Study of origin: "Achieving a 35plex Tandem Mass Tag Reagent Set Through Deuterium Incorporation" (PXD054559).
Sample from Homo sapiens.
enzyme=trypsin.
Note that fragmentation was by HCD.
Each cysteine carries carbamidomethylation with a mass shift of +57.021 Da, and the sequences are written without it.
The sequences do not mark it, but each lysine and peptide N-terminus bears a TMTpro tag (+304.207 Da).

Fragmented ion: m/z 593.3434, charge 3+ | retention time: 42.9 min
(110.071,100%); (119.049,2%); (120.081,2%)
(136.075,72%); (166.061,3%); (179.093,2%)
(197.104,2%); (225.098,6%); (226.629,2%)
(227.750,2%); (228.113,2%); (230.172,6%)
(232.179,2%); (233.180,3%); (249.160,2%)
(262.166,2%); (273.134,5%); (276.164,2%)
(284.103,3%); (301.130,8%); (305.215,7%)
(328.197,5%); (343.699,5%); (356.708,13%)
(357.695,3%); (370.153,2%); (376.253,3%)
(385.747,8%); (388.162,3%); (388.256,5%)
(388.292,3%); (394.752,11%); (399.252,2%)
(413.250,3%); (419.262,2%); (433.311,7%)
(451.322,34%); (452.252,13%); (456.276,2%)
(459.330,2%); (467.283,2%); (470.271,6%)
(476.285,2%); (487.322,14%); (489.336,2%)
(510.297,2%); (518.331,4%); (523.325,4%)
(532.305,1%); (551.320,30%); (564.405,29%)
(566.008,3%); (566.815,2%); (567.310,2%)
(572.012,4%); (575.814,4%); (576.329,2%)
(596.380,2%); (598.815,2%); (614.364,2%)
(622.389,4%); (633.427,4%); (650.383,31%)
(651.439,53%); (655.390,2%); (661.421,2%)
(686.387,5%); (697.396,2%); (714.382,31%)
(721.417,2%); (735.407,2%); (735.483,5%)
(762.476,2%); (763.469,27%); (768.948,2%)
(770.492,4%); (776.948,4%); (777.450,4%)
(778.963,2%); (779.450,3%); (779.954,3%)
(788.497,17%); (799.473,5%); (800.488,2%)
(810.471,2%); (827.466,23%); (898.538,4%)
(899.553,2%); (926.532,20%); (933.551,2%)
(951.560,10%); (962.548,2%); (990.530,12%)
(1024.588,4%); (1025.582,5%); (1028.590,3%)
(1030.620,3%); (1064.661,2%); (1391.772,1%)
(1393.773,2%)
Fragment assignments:
* 451.32 = y1
* 564.41 = y2
* 651.44 = y3
* 788.50 = y4
* 394.75 = y4²⁺
* 951.56 = y5
* 476.29 = y5²⁺
* 614.36 = y7²⁺
* 452.25 = b1
* 551.32 = b2
* 714.38 = b3
* 827.47 = b4
* 990.53 = b5
* 433.31 = y1-H2O
* 633.43 = y3-H2O
* 770.49 = y4-H2O
* 385.75 = y4-H2O²⁺
* 933.55 = y5-H2O
* 467.28 = y5-H2O²⁺
* 487.32 = b2-CH4SO
* 650.38 = b3-CH4SO
* 763.47 = b4-CH4SO
* 926.53 = b5-CH4SO
* 598.82 = b7-H2O²⁺
* 523.33 = a2
* 686.39 = a3
* 799.47 = a4
* 572.01 = parent-CH4SO³⁺
* 197.10 = internal-HS-CO
* 225.10 = internal-HS
* 273.13 = internal-YH-CO
* 301.13 = internal-YH
* 370.15 = internal-YHS-H2O
* 388.16 = internal-YHS
* 110.07 = H immonium
* 136.08 = Y immonium
* 305.22 = tag ion
Proposed peptide: M(+15.99)VYIYHSLK [secure, 99%]
Modifications: oxidation on M1
Matched intensity: 77%
Backbone bonds with an ion: 8 of 8
Protein: Ribosomal oxygenase 2 (RIOX2, Q8IUF8)
Species: Homo sapiens
Observed mass: 1777.008 Da
Residues the ladder does not order: none